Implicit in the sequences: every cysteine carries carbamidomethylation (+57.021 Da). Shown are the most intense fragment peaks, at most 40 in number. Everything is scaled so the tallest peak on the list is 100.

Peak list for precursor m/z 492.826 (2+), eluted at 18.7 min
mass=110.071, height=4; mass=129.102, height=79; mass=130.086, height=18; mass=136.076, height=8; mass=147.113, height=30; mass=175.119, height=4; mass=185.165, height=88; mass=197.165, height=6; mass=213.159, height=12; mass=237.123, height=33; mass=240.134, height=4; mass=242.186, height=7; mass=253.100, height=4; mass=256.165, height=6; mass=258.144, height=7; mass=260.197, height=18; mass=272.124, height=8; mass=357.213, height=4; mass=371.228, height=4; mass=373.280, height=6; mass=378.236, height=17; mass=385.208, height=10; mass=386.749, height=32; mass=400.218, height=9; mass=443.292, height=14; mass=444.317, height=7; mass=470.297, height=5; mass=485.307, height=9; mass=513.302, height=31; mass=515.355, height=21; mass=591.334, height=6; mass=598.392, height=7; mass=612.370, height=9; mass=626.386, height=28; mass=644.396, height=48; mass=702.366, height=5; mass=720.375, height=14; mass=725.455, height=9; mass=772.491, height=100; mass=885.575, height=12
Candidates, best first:
- VIKEAAILK (confidence 0.99)
PTMs: none
Cleavages seen: 8 of 8
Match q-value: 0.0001
From protein: Protein Niban 1 (NIBAN1, Q9BZQ8)
Residues: 556-564
Species: Homo sapiens
Assigned peaks: 772.491 [y_7], 185.165 [a_2], 129.102 [y_1-H2O], 644.396 [y_6], 386.749 [y_7^2+], 147.113 [y_1], 626.386 [y_6-H2O], 515.355 [y_5], 130.086 [y_1-NH3], 260.197 [y_2], 378.236 [y_7-NH3^2+], 443.292 [y_8^2+], 885.575 [y_8], 213.159 [b_2], 385.208 [internal EAAI], 612.370 [b_6], 400.218 [internal KEAA], 725.455 [b_7], 272.124 [internal EAA], 242.186 [y_2-H2O], 258.144 [internal KE], 444.317 [y_4], 373.280 [y_3], 256.165 [internal AAI], 470.297 [b_4], 240.134 [internal KE-H2O], 371.228 [internal IKE]

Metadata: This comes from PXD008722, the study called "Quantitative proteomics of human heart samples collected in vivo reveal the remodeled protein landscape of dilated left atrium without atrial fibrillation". Origin (species): Homo sapiens. Experimental condition: material: right atrium biopsy; clinical group: mitral valve regurgitation; fraction: 8. The peptides come from proteins digested with trypsin. MS/MS on Q Exactive, fragmentation by HCD.